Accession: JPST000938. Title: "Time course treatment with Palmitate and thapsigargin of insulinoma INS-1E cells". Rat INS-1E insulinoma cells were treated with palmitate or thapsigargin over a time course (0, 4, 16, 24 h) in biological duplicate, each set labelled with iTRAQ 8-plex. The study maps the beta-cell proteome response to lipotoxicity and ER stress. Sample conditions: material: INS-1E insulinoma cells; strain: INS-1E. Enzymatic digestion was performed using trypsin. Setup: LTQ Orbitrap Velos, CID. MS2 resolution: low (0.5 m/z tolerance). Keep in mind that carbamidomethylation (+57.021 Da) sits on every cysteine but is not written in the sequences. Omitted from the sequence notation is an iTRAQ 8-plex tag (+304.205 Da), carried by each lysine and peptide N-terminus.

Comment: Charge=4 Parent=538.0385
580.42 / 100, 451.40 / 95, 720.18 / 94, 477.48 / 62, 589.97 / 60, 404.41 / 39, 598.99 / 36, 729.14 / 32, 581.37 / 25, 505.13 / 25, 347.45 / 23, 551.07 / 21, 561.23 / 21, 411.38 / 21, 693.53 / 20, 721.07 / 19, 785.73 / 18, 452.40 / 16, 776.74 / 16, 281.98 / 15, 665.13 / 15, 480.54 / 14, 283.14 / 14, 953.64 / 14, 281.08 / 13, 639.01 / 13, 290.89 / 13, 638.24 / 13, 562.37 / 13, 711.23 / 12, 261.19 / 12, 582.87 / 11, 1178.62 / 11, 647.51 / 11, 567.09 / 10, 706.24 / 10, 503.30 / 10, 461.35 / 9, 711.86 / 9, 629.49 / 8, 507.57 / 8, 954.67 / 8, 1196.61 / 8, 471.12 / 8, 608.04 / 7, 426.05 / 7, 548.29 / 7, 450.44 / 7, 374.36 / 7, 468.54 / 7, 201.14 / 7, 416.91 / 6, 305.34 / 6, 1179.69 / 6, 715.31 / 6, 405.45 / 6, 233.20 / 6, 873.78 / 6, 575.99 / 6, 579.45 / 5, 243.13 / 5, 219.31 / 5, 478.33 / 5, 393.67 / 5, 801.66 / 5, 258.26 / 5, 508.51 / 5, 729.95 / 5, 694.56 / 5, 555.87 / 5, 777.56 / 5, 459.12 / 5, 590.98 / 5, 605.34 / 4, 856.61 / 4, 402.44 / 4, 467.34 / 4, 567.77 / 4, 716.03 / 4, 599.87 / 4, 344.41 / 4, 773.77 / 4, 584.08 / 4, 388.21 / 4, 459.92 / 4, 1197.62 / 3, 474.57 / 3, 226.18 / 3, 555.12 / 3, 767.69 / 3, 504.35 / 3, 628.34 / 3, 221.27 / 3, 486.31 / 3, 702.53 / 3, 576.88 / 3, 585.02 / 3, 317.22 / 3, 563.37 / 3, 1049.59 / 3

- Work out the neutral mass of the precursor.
  2148.125 Da = 4 × (m/z − 1.00728).

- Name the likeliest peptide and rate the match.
  VGSGDTNNFPYLEK (0.99)

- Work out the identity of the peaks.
  y2++ 290.89, y3++ 347.45, b1 404.41, b1 isotope 405.45, b6++ 411.38, y1 451.40, y1 isotope 452.40, b2 461.35, y5++ 477.48, y6++ 551.07, y2 580.42, y2 isotope 581.37, b9-H2O++ 589.97, b9++ 598.99, b4 605.34, y7++ 608.04, b10++ 647.51, y8++ 665.13, y3 693.53, y3 isotope 694.56, b11-H2O++ 720.18, b11++ 729.14, b12-H2O++ 776.74, b12++ 785.73, y11++ 801.66, y4 856.61, y5 953.64, y5 isotope 954.67, b8 1049.59, b9-H2O 1178.62, b9-H2O isotope 1179.69, b9 1196.61, b9 isotope 1197.62

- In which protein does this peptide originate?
  N-acetylneuraminate-9-phosphate synthase (Nans, A0A8I6GKW3, Rattus norvegicus), residues 132 to 145; it is shared, with other genes numbering 1.

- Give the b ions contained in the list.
  b1, b2, b4, b6, b8, b9, b10, b11 and b12.

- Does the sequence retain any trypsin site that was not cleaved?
  No missed cleavages.

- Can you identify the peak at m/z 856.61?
  The signal at m/z 856.61 is annotated y4: the last 4 residues (YLEK), charge 1+.